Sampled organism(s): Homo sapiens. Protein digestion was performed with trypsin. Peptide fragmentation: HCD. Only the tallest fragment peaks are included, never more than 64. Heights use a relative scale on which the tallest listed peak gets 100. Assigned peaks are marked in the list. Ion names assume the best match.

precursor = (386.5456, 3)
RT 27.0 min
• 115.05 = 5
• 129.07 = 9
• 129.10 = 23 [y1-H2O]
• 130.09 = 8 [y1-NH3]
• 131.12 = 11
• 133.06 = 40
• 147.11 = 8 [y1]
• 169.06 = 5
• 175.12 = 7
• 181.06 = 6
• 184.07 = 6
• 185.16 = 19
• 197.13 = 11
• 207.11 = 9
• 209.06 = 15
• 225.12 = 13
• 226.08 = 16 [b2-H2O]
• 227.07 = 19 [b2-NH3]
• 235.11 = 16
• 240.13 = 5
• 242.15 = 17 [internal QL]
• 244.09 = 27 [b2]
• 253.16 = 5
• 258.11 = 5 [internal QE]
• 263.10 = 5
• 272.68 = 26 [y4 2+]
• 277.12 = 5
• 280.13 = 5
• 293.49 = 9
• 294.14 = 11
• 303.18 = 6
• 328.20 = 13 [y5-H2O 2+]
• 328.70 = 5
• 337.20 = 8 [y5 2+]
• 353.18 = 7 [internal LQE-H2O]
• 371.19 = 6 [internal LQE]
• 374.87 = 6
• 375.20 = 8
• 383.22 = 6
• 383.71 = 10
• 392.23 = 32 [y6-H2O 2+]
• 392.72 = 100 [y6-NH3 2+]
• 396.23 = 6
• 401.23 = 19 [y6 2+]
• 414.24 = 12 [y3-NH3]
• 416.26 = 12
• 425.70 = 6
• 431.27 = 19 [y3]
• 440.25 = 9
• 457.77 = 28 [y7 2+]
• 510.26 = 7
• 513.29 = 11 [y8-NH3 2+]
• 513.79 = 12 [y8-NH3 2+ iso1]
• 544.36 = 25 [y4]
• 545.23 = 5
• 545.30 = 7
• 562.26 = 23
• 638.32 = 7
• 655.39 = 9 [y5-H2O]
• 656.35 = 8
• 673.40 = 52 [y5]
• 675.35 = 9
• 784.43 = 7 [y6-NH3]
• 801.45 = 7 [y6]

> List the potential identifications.
DQLQEIRQK
Confidence in the match: confident, 99%

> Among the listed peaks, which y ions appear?
y1, y3, y4, y5, y6 and y7.

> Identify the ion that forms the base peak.
mz=392.72; ion=y6-NH3 2+; description=the last 6 residues (QEIRQK), charge 2+ after loss of ammonia

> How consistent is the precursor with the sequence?
Error -4.4 ppm vs. calculated m/z 386.5473.

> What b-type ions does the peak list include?
b2.